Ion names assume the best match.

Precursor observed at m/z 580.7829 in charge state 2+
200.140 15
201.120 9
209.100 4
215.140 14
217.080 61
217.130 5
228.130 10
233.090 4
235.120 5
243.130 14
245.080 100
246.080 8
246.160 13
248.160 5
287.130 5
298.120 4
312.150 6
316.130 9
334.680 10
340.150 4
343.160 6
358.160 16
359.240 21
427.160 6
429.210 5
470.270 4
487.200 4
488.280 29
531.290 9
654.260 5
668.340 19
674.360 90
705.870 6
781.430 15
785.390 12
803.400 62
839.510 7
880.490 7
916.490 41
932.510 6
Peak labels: 217.080 (a2), 245.080 (b2), 246.160 (y2), 298.120 (internal-EW-H2O), 316.130 (internal-EW), 340.150 (b3-H2O), 358.160 (b3), 359.240 (y3), 429.210 (internal-LEW), 470.270 (y4-H2O), 487.200 (b4), 488.280 (y4), 674.360 (y5), 785.390 (y6-H2O), 803.400 (y6), 916.490 (y7)
Best hit: DELEWEIAR - secure
Elemental formula: C51H77N13O18
Calculated monoisotopic mass: 1159.5510 Da
Error: +0.3 ppm
Share of listed intensity explained: 70%
Bond coverage: 6 of 8
Source protein: Canopy FGF signaling regulator 2 (Cnpy2, F7F9V5)
Protein's organism: Rattus norvegicus
Measured neutral mass: 1159.551 Da

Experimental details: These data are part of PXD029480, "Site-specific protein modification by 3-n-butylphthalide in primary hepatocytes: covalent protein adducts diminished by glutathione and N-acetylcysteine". The sample comes from Rattus norvegicus. Primary rat hepatocyte proteins digested and analysed by LC-MS/MS on a Q Exactive HF-X to identify 3-OH-NBP-modified Cys, Lys and Ser sites. The digestion used trypsin. Measurements were performed with Q Exactive HF-X as the instrument.